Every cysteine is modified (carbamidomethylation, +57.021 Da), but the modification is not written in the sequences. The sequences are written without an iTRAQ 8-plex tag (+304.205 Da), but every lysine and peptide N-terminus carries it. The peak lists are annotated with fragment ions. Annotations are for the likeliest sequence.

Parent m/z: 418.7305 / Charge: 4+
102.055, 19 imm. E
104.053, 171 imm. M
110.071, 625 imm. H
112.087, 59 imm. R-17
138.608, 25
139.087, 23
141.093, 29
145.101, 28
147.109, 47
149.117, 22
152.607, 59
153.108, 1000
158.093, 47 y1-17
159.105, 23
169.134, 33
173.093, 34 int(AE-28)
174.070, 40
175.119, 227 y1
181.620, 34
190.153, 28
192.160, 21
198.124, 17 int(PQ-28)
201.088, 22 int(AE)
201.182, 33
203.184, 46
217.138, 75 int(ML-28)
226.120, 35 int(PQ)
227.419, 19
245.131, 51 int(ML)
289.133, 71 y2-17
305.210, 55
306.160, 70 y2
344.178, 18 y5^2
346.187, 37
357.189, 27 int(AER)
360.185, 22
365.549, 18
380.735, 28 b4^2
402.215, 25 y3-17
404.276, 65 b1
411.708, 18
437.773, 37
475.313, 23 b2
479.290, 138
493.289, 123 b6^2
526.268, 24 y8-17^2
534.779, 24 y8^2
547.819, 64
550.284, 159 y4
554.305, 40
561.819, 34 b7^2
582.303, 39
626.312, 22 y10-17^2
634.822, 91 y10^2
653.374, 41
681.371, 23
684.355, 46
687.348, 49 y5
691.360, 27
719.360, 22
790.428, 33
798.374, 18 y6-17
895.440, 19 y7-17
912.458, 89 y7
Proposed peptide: VAERPQHMLMR, probability 99%
Elemental formula: C64[13C]7H122N23[15N]O18S2
Theoretical neutral mass: 1670.9016 Da
Precursor mass error: -5.2 ppm
Matched intensity: 52%
Residues whose order the peaks leave open: P5-Q6, M8-L9

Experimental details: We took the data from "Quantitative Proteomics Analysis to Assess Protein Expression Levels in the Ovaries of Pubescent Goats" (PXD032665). The sample analysed here came from Capra hircus. Sample conditions: strain: Anhui white goat; material: ovary; itraq mix: prepubertal and pubertal ovaries. The sample was digested using trypsin. Data acquired on Q Exactive HF.